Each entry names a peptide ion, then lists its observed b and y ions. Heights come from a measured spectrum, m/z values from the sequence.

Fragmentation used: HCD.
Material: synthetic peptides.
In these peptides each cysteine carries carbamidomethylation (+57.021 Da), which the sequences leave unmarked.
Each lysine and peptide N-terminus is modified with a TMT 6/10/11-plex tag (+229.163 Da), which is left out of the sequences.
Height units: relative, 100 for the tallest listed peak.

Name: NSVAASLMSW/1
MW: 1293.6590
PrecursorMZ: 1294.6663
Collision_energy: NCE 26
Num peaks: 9
344.213 7 b1
431.245 11 b2
530.314 30 b3
601.351 41 b4
672.388 49 b5
759.420 51 b6
872.504 76 b7
1003.544 100 b8
1090.576 69 b9

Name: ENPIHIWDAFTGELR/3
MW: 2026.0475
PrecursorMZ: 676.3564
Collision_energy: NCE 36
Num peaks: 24
175.119 8 y1
288.203 16 y2
359.213 5 b1
410.729 69 b5²⁺
467.271 10 b6²⁺
473.256 53 b2
474.267 8 y4
560.311 2 b7²⁺
570.308 17 b3
575.315 8 y5
617.825 13 b8²⁺
653.343 8 b9²⁺
672.838 3 y11²⁺
683.393 100 b4
722.383 11 y6
726.877 2 b10²⁺
777.907 1 y13²⁺
793.420 36 y7
820.451 13 b5
908.447 32 y8
933.536 2 b6
1094.526 64 y9
1207.611 25 y10
1344.670 9 y11

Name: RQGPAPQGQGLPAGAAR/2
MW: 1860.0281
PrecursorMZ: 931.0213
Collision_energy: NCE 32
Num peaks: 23
175.119 100 y1
374.215 11 y4
386.271 56 b1
514.330 11 b2
542.305 56 y6
571.351 11 b3
575.320 11 b9²⁺
603.831 44 b10²⁺
660.373 44 b11²⁺
712.410 22 y8
739.441 22 b5
744.418 22 b13²⁺
772.928 33 b14²⁺
808.447 22 b15²⁺
843.966 33 b16²⁺
897.490 22 y10
1122.601 56 y12
1206.654 11 b10
1290.691 22 y14
1319.738 33 b11
1347.713 44 y15
1475.771 33 y16
1686.924 33 b16

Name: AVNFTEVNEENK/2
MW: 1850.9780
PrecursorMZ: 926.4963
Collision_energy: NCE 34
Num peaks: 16
301.207 100 b1
376.276 45 y1
400.276 64 b2
490.319 36 y2
514.319 55 b3
619.361 27 y3
661.387 36 b4
748.404 18 y4
762.435 18 b5
862.447 36 y5
891.477 36 b6
961.515 18 y6
990.546 18 b7
1090.558 9 y7
1191.605 18 y8
1452.717 9 y10

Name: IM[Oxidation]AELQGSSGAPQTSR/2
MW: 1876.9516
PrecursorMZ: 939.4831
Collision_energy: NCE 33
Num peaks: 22
175.119 33 y1
262.151 10 y2
343.254 100 b1
363.199 9 y3
490.290 25 b2
561.327 13 b3
588.310 62 y5
594.802 3 y12²⁺
659.347 9 y6
690.369 29 b4
716.369 20 y7
890.433 18 y9
931.512 29 b6
947.454 70 y10
988.534 8 b7
1075.513 42 y11
1188.597 36 y12
1219.619 6 b10
1290.656 24 b11
1317.639 18 y13
1388.676 23 y14
1535.712 9 y15

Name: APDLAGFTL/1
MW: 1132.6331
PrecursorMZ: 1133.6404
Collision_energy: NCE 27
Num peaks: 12
233.150 1 y2
301.207 61 b1
398.260 4 b2
508.277 2 y5
513.287 100 b3
621.361 2 y6
626.371 44 b4
697.408 75 b5
754.430 35 b6
833.440 70 y8
901.498 67 b7
1002.546 42 b8

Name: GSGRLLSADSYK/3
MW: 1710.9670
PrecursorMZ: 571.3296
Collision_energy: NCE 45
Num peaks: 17
287.192 14 b1
294.177 49 b4²⁺
350.719 8 b5²⁺
374.224 15 b2
376.276 72 y1
431.245 19 b3
450.777 14 b7²⁺
486.295 14 b8²⁺
539.339 35 y2
543.809 100 b9²⁺
587.346 18 b4
626.371 81 y3
741.398 35 y4
812.435 15 y5
899.467 35 y6
1012.551 15 y7
1086.610 16 b9

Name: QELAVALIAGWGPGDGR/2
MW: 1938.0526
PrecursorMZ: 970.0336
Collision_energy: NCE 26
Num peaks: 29
175.119 8 y1
232.140 100 y2
347.167 1 y3
358.229 32 b1
487.271 51 b2
501.242 12 y5
558.263 20 y6
600.355 37 b3
671.393 51 b4
744.342 7 y7
770.461 50 b5
801.364 23 y8
841.498 48 b6
872.401 29 y9
954.582 46 b7
985.485 22 y10
1067.666 35 b8
1098.569 23 y11
1138.703 24 b9
1169.606 47 y12
1195.725 18 b10
1268.675 30 y13
1339.712 34 y14
1381.804 6 b11
1438.826 9 b12
1452.796 28 y15
1581.838 22 y16
1707.927 16 b15
1764.948 3 b16

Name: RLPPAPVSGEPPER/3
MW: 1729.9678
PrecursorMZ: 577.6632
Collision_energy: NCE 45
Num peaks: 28
175.119 70 y1
193.639 16 b1²⁺
249.637 3 y4²⁺
250.181 6 b2²⁺
298.708 32 b3²⁺
304.162 2 y2
347.234 37 b4²⁺
382.753 19 b5²⁺
386.271 28 b1
401.214 12 y3
431.279 20 b6²⁺
480.813 7 b7²⁺
498.267 100 y4
499.355 8 b2
524.329 6 b8²⁺
552.840 10 b9²⁺
617.361 10 b10²⁺
627.310 2 y5
684.331 9 y6
693.461 6 b4
764.498 22 b5
771.363 36 y7
870.432 16 y8
967.484 19 y9
1038.521 4 y10
1104.673 1 b9
1135.574 4 y11
1232.627 3 y12